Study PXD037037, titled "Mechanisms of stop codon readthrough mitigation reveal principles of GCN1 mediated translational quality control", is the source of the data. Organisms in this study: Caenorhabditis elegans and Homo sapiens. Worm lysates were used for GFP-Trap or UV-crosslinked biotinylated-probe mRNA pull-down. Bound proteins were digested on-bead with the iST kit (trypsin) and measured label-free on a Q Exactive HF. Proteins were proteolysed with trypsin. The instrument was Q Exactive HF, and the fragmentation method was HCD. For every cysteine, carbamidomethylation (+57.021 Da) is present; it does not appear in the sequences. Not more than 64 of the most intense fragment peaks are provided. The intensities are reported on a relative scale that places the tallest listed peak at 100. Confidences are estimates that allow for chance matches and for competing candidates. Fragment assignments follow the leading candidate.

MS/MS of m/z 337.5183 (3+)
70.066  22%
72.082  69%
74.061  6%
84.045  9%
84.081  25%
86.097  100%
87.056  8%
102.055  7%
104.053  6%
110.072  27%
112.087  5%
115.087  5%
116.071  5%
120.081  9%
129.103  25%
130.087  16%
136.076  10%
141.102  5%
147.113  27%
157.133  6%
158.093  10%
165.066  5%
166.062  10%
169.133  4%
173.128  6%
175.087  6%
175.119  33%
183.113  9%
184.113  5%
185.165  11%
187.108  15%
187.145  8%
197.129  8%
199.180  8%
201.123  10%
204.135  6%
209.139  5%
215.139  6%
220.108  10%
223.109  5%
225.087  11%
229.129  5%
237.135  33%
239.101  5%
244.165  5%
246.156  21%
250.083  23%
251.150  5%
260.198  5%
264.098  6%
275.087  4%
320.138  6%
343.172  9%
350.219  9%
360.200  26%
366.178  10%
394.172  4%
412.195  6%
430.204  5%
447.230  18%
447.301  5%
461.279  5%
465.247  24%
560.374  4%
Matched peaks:
* 86.097 = immonium L/I
* 72.082 = immonium V
* 237.135 = b(2)+
* 175.119 = y(1)+
* 110.072 = immonium H
* 360.200 = y(3)+
* 465.247 = b(4)+
* 246.156 = y(2)+
* 447.230 = y(4)+
* 187.108 = int. VS
* 158.093 = y(1)-NH3+
* 366.178 = int. HLD
* 343.172 = y(3)-NH3+
* 350.219 = b(3)+
* 87.056 = immonium N
* 112.087 = immonium R-NH3
* 430.204 = y(4)-NH3+
* 209.139 = a(2)+
* 251.150 = int. HL
* 229.129 = y(2)-NH3+
Rank 1: VHLDVSNAR - 99%
Elemental formula: C42H71N15O14
Calculated monoisotopic mass: 1009.5305 Da
Precursor mass error: +2.5 ppm
Bonds covered: 7 of 8
Protein: VWFA domain-containing protein (CELE_T14B4.3, Q22482)
Location: 174-182
Residues the ladder does not order: V1-H2